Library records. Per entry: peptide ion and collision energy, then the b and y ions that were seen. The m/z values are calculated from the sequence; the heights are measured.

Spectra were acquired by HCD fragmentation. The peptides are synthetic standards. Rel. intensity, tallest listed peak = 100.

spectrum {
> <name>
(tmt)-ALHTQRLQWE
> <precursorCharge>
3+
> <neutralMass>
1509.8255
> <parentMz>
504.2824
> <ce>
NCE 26
Peak m/z | Height | Annotation
:--- | :--- | :---
960.490 | 12 | y(7)
859.442 | 7 | y(6)
731.383 | 4 | y(5)
682.393 | 32 | b(9)^2
589.354 | 100 | b(8)^2
551.350 | 12 | b(3)
549.278 | 2 | y(8)^2
525.325 | 10 | b(7)^2
480.749 | 7 | y(7)^2
468.782 | 11 | b(6)^2
462.198 | 1 | y(3)
414.291 | 16 | b(2)
390.732 | 2 | b(5)^2
334.140 | 18 | y(2)
326.703 | 13 | b(4)^2
301.207 | 2 | b(1)
276.179 | 23 | b(3)^2
148.060 | 17 | y(1)
}

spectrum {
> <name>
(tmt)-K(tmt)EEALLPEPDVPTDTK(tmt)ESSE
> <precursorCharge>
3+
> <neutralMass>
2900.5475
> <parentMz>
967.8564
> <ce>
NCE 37
Peak m/z | Height | Annotation
:--- | :--- | :---
1759.844 | 2 | y(14)
1533.748 | 6 | y(12)
1436.695 | 1 | y(11)
1368.814 | 6 | b(8)
1321.668 | 8 | y(10)
1222.600 | 55 | y(9)
1142.719 | 33 | b(6)
1125.547 | 7 | y(8)
1093.549 | 1 | y(18)^2
1029.635 | 40 | b(5)
1024.500 | 8 | y(7)
916.550 | 26 | b(4)
909.473 | 22 | y(6)
845.513 | 13 | b(3)
808.425 | 6 | y(5)
790.950 | 8 | b(10)^2
767.378 | 3 | y(12)^2
716.471 | 4 | b(2)
684.911 | 14 | b(8)^2
620.389 | 4 | b(7)^2
611.804 | 11 | y(9)^2
587.428 | 7 | b(1)
571.863 | 69 | b(6)^2
515.321 | 100 | b(5)^2
458.779 | 59 | b(4)^2
423.260 | 25 | b(3)^2
358.739 | 4 | b(2)^2
235.092 | 1 | y(2)
}

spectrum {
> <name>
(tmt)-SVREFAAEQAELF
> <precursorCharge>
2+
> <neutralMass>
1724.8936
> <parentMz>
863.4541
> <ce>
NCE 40
Peak m/z | Height | Annotation
:--- | :--- | :---
1447.738 | 3 | b(11)
1318.695 | 3 | b(10)
1247.658 | 7 | b(9)
1119.600 | 24 | b(8)
990.557 | 7 | b(7)
919.520 | 6 | b(6)
848.483 | 2 | b(5)
724.373 | 21 | b(11)^2
701.414 | 4 | b(4)
659.851 | 38 | b(10)^2
624.333 | 100 | b(9)^2
572.372 | 5 | b(3)
560.303 | 69 | b(8)^2
495.782 | 16 | b(7)^2
460.264 | 10 | b(6)^2
416.271 | 3 | b(2)
317.202 | 6 | b(1)
279.170 | 9 | y(2)
166.086 | 17 | y(1)
}

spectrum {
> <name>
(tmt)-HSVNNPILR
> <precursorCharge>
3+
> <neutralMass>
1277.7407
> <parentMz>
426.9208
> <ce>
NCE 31
Peak m/z | Height | Annotation
:--- | :--- | :---
781.415 | 13 | b(5)
726.426 | 33 | y(6)
667.372 | 40 | b(4)
612.383 | 23 | y(5)
553.330 | 32 | b(3)
498.340 | 100 | y(4)
454.261 | 60 | b(2)
401.287 | 20 | y(3)
367.229 | 44 | b(1)
334.190 | 19 | b(4)^2
288.203 | 28 | y(2)
277.168 | 6 | b(3)^2
249.674 | 23 | y(4)^2
227.634 | 16 | b(2)^2
184.118 | 10 | b(1)^2
175.119 | 79 | y(1)
}

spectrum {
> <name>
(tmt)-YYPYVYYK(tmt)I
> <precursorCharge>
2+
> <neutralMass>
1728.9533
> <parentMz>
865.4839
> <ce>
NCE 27
Peak m/z | Height | Annotation
:--- | :--- | :---
1337.734 | 27 | y(8)
1174.671 | 80 | y(7)
1078.545 | 7 | b(6)
1077.618 | 8 | y(6)
915.481 | 21 | b(5)
914.555 | 7 | y(5)
816.413 | 8 | b(4)
815.486 | 27 | y(4)
799.937 | 50 | b(8)^2
669.371 | 9 | y(8)^2
652.423 | 16 | y(3)
556.297 | 100 | b(2)
489.360 | 15 | y(2)
393.234 | 59 | b(1)
}

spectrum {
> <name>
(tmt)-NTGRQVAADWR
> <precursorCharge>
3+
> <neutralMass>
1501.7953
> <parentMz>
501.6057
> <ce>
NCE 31
Peak m/z | Height | Annotation
:--- | :--- | :---
845.426 | 1 | y(7)
717.368 | 1 | y(6)
664.849 | 2 | b(10)^2
618.299 | 3 | y(5)
571.809 | 100 | b(9)^2
547.262 | 1 | y(4)
514.296 | 2 | b(8)^2
502.282 | 53 | b(3)
478.777 | 1 | b(7)^2
445.261 | 1 | b(2)
361.198 | 57 | y(2)
329.695 | 4 | b(4)^2
175.119 | 4 | y(1)
}

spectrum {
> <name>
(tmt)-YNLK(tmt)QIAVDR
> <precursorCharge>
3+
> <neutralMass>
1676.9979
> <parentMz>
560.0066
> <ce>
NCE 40
Peak m/z | Height | Annotation
:--- | :--- | :---
1058.652 | 2 | y(7)
752.450 | 19 | b(9)^2
701.394 | 7 | y(6)
694.937 | 3 | b(8)^2
645.403 | 17 | b(7)^2
643.393 | 10 | y(9)^2
620.361 | 7 | b(3)
609.884 | 18 | b(6)^2
586.372 | 5 | y(8)^2
573.336 | 6 | y(5)
553.342 | 38 | b(5)^2
529.830 | 4 | y(7)^2
507.276 | 19 | b(2)
489.313 | 29 | b(4)^2
460.251 | 10 | y(4)
393.234 | 12 | b(1)
389.214 | 4 | y(3)
290.146 | 5 | y(2)
175.119 | 100 | y(1)
}

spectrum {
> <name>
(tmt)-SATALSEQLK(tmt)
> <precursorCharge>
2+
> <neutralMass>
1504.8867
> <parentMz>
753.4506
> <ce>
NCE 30
Peak m/z | Height | Annotation
:--- | :--- | :---
1189.699 | 19 | y(9)
1130.625 | 38 | b(9)
946.577 | 33 | y(6)
889.483 | 52 | b(7)
833.493 | 90 | y(5)
760.440 | 36 | b(6)
746.461 | 32 | y(4)
673.408 | 58 | b(5)
617.418 | 52 | y(3)
560.324 | 56 | b(4)
489.360 | 39 | y(2)
489.287 | 36 | b(3)
388.239 | 36 | b(2)
376.276 | 100 | y(1)
317.202 | 38 | b(1)
}

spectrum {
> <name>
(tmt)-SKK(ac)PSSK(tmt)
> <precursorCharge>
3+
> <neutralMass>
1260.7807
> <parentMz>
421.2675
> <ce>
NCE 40
Peak m/z | Height | Annotation
:--- | :--- | :---
647.393 | 80 | y(4)
615.403 | 14 | b(3)
550.340 | 78 | y(3)
473.300 | 8 | y(6)^2
463.308 | 57 | y(2)
445.297 | 100 | b(2)
376.276 | 55 | y(1)
324.200 | 9 | y(4)^2
308.205 | 28 | b(3)^2
}